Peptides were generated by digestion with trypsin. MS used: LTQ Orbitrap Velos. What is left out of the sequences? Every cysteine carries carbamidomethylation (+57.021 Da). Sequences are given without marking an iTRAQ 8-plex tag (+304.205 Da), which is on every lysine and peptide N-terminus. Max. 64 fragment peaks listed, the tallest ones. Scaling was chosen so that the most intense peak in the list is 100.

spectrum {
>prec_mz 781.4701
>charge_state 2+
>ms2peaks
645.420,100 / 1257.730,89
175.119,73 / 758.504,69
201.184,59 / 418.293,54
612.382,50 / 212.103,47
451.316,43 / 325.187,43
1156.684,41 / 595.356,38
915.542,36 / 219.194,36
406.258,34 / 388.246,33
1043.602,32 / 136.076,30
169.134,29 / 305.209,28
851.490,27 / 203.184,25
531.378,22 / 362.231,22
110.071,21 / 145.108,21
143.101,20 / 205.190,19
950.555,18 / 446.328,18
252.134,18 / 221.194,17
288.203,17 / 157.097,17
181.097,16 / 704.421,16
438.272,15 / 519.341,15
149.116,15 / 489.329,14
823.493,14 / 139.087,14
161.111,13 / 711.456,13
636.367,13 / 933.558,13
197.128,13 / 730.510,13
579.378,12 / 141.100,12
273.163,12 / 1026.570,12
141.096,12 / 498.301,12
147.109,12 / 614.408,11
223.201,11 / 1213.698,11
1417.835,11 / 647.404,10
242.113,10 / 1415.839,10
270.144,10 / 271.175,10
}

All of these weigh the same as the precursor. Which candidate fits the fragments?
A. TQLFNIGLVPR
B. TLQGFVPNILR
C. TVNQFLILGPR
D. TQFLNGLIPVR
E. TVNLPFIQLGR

TLQGFVPNILR, candidate B. The b and y ions that match come to 6 for A, 13 for B, 3 for C, 3 for D and 3 for E.

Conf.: 99%
Identified fragments: {"1257.730": "b9-NH3+", "175.119": "y1+", "612.382": "y5+", "325.187": "int. PNI", "1156.684": "y10+", "595.356": "y5-NH3+", "915.542": "y8+", "406.258": "b1+", "1043.602": "y9+", "851.490": "b5+", "950.555": "b6+", "288.203": "y2+", "704.421": "b4+", "438.272": "int. PNIL", "519.341": "b2+", "823.493": "a5+", "711.456": "y6+", "1026.570": "y9-NH3+", "498.301": "y4-NH3+", "647.404": "b3+", "271.175": "y2-NH3+"}